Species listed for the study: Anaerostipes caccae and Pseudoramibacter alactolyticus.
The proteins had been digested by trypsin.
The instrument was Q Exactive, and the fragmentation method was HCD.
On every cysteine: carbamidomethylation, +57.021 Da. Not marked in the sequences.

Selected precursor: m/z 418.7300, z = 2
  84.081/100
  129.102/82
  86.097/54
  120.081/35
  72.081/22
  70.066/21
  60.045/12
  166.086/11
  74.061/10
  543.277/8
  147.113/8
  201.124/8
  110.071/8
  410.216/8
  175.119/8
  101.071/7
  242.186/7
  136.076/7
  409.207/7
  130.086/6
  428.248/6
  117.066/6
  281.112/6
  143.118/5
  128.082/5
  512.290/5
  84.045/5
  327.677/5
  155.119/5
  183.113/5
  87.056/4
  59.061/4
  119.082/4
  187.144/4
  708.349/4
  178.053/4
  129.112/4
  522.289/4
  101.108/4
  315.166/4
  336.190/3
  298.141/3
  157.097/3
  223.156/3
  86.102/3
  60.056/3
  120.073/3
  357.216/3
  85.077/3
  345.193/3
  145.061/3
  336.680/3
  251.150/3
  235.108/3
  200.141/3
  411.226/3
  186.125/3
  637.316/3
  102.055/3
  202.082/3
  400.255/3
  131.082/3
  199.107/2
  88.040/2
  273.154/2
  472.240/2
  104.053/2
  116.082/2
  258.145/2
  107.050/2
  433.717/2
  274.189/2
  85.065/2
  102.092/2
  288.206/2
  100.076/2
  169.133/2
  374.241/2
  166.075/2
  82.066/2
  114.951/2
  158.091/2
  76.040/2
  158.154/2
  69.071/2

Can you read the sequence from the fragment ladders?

Charge 2+ and m/z 418.7300 put the neutral mass of the precursor at 835.445 Da.

y ions in order from the C-terminus, measured from water plus a proton (19.018):
y1 166.086: +147.068 = F
y2 281.112: +115.026 = D
y3 409.207: +128.095 = K
y4 522.289: +113.082 = L/I
y5 637.316: +115.027 = D
y6 708.349: +71.033 = A
From the final y ion to the full peptide (MH+): 128.10 = K

b ladder as read from the N-terminus, with a proton (1.007) as the base:
b2 200.141: +199.134 = a gap, perhaps A + K
b3 315.166: +115.025 = D
b4 428.248: +113.082 = L/I
MH+ minus water minus the last b ion: 390.19 = residues not identified by this step

Result: KADLKDF, 835.444 Da (calculated). These steps cannot tell L from I.

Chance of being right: 0.99
Labelled peaks: 166.086 -> y1; 281.112 -> y2; 409.207 -> y3; 522.289 -> y4; 637.316 -> y5; 708.349 -> y6; 200.141 -> b2; 315.166 -> b3; 428.248 -> b4; 336.190 -> b6(2+); 183.113 -> b2-NH3; 298.141 -> b3-NH3; 411.226 -> b4-NH3; 327.677 -> b6-NH3(2+); 101.108 -> a1; 400.255 -> a4; 410.216 -> parent-NH3(2+); 472.240 -> int. DLKD; 84.081 -> imm(K-NH3); 86.097 -> imm(L/I); 88.040 -> imm(D); 120.081 -> imm(F)